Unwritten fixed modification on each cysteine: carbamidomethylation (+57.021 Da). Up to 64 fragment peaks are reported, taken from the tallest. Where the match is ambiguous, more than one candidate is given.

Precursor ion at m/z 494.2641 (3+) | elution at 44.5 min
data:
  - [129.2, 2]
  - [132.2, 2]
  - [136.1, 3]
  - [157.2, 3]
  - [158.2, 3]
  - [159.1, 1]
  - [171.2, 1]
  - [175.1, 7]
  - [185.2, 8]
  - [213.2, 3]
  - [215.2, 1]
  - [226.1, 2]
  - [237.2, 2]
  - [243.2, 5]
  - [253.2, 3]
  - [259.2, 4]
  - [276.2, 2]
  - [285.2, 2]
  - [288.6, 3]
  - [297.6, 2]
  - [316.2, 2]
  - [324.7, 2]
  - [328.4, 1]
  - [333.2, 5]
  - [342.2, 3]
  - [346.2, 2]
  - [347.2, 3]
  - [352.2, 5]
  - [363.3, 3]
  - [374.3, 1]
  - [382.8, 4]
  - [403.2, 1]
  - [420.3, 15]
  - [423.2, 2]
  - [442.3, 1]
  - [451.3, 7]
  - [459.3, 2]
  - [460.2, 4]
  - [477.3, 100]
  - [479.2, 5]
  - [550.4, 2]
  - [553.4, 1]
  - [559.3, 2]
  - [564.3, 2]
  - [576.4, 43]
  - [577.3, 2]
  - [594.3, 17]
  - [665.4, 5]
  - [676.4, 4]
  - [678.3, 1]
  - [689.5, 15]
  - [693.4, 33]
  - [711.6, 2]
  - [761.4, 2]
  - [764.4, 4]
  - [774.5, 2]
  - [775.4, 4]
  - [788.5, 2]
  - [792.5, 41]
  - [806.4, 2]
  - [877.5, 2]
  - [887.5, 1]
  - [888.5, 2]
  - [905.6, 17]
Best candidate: NQVHDVVLVGGSTR (firm)
Formula: C62H105N21O21 | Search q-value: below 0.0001 | Measured neutral mass: 1479.770 Da | Order not shown by the fragments: N1-Q2
Identified fragments: y5 (477.3); y6 (576.4); b7 (792.5); b6 (693.4); b5 (594.3); b8 (905.6); y4 (420.3); y7 (689.5); a4 (451.3); y1 (175.1); a6 (665.4); b2 (243.2); b4 (479.2); y2-NH3 (259.2); b6-NH3 (676.4); b3 (342.2); b6++ (347.2); y1-NH3 (158.2); y3 (363.3); y1-H2O (157.2); y8 (788.5); y3-NH3 (346.2); y2 (276.2)

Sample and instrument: Sample origin: Prymnesium parvum. Sample details: strain: 12B1; material: lyophilized cell pellet; extract: tryptic peptides (urea/SDS lysate). The protease here was trypsin. Spectra were acquired by HCD fragmentation; the instrument was Orbitrap Fusion. Fragments were measured at unit resolution, so match them within 0.5 m/z.